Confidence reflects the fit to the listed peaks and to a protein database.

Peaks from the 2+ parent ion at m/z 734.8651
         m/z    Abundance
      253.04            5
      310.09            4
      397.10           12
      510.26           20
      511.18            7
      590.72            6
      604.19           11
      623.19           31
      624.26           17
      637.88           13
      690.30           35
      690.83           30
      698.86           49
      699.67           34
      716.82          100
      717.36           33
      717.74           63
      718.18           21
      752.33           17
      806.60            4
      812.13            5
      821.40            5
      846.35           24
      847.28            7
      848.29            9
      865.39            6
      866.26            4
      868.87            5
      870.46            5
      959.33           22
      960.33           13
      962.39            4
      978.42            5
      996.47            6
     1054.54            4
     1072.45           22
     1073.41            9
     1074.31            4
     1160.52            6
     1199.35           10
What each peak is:
- 253.04: y2 +YA
- 310.09: y3 +G
- 397.10: y4 +S
- 510.26: y5 +I
- 623.19: y6 +I
- 752.33: y7 +E
- 865.39: y8 +L
- 996.47: y9 +M
- 604.19: b5
- 717.36: b6 +L
- 846.35: b7 +E
- 959.33: b8 +I
- 1072.45: b9 +I
- 978.42: y9-18
- 1054.54: b9-18
- 511.18: y5+i
- 624.26: y6+i
- 866.26: y8+i
- 960.33: b8+i
- 1073.41: b9+i
Peptide call: TIEEMLEIISGYA
Chance of being right: 99%
Modified residues: none | Chemical formula: C65H105N13O23S | Theoretical neutral mass: 1467.7167 Da | Backbone bonds with an ion: 8 of 12 | Neutral mass: 1467.716 Da | Order not shown by the fragments: T1-E4, Y12-A13

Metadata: This one is from Saccharomyces cerevisiae. Recorded for this sample: material: Rad3-protein A immunoprecipitate (TFIIH) from whole-cell extract; medium: CSM minus leucine; extract: IgG pull-down, TEV elution, trypsin digest. Digestion was done with trypsin. The data come from Orbitrap Eclipse. Fragment m/z values are accurate only to about 0.5.